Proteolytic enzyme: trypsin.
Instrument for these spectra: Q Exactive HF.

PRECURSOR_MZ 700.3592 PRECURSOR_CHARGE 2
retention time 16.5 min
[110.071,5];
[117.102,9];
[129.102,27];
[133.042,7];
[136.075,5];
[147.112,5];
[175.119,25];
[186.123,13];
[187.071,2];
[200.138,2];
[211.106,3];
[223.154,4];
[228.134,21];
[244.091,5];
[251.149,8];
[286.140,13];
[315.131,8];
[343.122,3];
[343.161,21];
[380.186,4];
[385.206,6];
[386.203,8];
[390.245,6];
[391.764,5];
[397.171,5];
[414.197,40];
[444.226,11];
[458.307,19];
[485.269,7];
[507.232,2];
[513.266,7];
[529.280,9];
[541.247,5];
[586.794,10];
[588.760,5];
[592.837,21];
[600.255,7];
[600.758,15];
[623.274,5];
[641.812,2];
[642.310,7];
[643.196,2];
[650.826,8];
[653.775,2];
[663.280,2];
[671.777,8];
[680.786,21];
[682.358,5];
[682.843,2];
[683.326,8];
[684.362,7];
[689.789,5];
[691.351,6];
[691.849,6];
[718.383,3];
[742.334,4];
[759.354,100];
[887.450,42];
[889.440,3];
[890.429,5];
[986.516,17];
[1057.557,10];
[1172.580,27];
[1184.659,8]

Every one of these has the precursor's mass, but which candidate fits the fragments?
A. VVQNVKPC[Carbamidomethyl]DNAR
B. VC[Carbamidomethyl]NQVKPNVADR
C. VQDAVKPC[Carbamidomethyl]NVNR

C
The counts of b and y ions that match are 2 for A, 2 for B and 14 for C.

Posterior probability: 0.99
Annotation: y1+ at 175.12 | y6+ at 759.35 | y7+ at 887.45 | y7++ at 444.23 | y8+ at 986.52 | y9+ at 1057.56 | y9++ at 529.28 | y10+ at 1172.58 | y10++ at 586.79 | y11++ at 650.83 | b2+ at 228.13 | b3+ at 343.16 | b4+ at 414.20 | b5+ at 513.27 | y6-NH3+ at 742.33 | y11-H2O++ at 641.81 | y11-NH3++ at 642.31 | b2-NH3+ at 211.11 | b4-NH3+ at 397.17 | a2+ at 200.14 | a4+ at 386.20 | a5+ at 485.27 | prec-H2O++ at 691.35 | prec-NH3++ at 691.85 | int(DA) at 187.07 | int(QD) at 244.09 | int(DAV) at 286.14 | int(QDA) at 315.13 | immonium C(cam) at 133.04